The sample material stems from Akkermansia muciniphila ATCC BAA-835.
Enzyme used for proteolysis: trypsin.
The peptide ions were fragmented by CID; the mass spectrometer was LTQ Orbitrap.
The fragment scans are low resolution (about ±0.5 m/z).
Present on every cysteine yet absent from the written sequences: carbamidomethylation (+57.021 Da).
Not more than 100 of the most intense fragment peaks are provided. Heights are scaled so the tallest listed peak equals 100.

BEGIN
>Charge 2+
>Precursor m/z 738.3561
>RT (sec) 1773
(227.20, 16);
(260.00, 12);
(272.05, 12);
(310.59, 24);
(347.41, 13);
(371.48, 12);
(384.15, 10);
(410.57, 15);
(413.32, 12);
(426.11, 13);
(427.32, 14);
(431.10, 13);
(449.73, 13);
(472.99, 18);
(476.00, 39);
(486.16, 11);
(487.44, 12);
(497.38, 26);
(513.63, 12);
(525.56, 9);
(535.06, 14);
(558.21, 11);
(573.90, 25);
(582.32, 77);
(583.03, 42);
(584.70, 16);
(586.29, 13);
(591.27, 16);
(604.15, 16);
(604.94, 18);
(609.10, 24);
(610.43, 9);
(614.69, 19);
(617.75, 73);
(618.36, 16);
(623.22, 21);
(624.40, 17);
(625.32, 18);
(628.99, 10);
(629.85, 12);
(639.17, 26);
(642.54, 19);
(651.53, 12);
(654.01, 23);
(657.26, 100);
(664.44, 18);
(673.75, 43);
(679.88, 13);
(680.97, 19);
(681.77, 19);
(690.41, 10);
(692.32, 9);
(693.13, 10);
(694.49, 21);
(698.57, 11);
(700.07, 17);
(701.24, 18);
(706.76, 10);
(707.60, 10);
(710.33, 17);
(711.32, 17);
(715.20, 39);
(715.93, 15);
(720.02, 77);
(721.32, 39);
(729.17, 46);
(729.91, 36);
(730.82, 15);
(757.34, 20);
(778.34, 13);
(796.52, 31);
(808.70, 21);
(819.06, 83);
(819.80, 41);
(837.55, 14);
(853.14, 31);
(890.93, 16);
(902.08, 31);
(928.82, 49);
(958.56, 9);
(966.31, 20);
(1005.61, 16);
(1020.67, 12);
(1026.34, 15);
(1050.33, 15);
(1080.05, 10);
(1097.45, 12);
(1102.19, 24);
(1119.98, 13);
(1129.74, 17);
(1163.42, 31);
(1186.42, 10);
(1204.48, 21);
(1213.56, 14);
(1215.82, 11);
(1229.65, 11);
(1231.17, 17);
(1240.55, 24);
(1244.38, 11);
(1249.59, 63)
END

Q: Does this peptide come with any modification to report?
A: Modifications to report: none.

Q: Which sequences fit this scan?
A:
1) ILEDDAPVFEDGR - 0.99

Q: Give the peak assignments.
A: 476.00 (y4), 623.22 (y5), 819.06 (y7), 1249.59 (y11), 625.32 (y11++), 227.20 (b2), 586.29 (b5), 657.26 (b6), 853.14 (b8), 1244.38 (b11), 639.17 (b6-H2O), 558.21 (a5), 729.17 (prec-H2O++)

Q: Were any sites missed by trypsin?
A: The peptide contains none.

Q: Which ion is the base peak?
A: The m/z 657.26 peak is b6, meaning the first 6 residues (ILEDDA), charge 1+.

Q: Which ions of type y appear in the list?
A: y4, y5, y7 and y11.

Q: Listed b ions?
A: b2, b5, b6, b8 and b11.